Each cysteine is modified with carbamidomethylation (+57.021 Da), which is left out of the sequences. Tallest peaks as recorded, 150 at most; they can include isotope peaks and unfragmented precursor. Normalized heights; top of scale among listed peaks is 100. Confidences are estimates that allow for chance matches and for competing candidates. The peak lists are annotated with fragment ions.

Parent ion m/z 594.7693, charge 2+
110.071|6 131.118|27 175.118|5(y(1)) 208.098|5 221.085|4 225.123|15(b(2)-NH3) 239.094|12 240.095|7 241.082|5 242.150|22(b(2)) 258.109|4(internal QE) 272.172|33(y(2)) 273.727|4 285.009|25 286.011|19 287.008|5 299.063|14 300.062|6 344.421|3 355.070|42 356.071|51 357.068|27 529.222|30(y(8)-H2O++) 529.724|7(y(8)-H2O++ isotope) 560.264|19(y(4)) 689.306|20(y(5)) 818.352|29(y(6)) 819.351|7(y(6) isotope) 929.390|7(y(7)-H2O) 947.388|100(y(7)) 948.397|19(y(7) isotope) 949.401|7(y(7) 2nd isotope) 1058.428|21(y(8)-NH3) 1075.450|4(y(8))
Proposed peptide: IQEEECQPR [99%]
PTMs: only the fixed ones; Elemental formula: C47H77N15O19S; Matched intensity: 57%; Bond coverage: 7 of 8; Observed mass: 1187.524 Da

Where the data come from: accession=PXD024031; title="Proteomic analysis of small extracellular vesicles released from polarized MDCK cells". The sample was prepared from Canis lupus familiaris. Experimental condition: strain: MDCK; material: small extracellular vesicles (100,000 g pellet) from conditioned medium; medium: culture medium without fetal bovine serum. Cleaved with trypsin. Run on Q Exactive.